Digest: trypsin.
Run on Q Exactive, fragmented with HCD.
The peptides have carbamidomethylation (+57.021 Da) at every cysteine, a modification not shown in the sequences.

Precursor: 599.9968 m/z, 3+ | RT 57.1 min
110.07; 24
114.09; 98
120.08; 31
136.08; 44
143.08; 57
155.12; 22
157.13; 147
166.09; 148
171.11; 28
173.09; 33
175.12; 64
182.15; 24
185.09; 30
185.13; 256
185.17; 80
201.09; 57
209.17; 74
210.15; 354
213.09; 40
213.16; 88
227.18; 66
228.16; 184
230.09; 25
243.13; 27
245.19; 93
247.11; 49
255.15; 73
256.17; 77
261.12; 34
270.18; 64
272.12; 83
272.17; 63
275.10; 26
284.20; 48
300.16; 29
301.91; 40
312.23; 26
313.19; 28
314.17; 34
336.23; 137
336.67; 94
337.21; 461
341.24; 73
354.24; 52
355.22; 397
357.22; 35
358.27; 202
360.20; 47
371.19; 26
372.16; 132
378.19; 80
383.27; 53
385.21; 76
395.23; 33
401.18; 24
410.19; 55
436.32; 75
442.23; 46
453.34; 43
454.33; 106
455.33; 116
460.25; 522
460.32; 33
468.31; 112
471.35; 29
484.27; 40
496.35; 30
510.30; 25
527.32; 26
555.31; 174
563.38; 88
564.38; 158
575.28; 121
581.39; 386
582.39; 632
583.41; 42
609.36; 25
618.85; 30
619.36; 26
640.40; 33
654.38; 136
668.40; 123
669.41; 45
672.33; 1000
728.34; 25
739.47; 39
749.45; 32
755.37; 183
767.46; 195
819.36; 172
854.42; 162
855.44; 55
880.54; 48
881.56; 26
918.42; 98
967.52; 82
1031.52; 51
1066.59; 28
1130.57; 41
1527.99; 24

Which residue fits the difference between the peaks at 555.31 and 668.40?
With a residue mass of 113.08, leucine or isoleucine (L/I) matches the gap of 113.09.

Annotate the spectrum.
y1 +R (175.12), y2 +P (272.17), y4 +TS (460.25), y5 +D (575.28), y6 +P (672.33), y6^2+ (336.67), y7 +M(+15.99) (819.36), y7^2+ (410.19), y8 +V (918.42), y9 +L (1031.52), y10 +V (1130.57), b2 +IA (185.13), b3 +A (256.17), b4 +E (385.21), b6 +LG (555.31), b7 +L (668.40), b8 +V (767.46), b9 +L (880.54), y2-NH3 (255.15), y7-CH4SO (755.37), y7-CH4SO^2+ (378.19), y7-H2O^2+ (401.18), y9-CH4SO (967.52), y10-CH4SO (1066.59), b8-H2O (749.45), a2 (157.13), a6 (527.32), a7 (640.40), a8 (739.47), internal-GLV (270.18), internal-AAE (272.12), internal-LGL (284.20), internal-ELG (300.16), internal-VLV (312.23), internal-AEL (314.17), internal-AELG (371.19), internal-LGLV (383.27)

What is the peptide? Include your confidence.
IAAELGLVLVM(+15.99)PDTSPR
Confidence: 99%

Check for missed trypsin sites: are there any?
Zero missed sites.

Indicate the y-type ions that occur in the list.
y1, y2, y4, y5, y6, y7, y8, y9 and y10.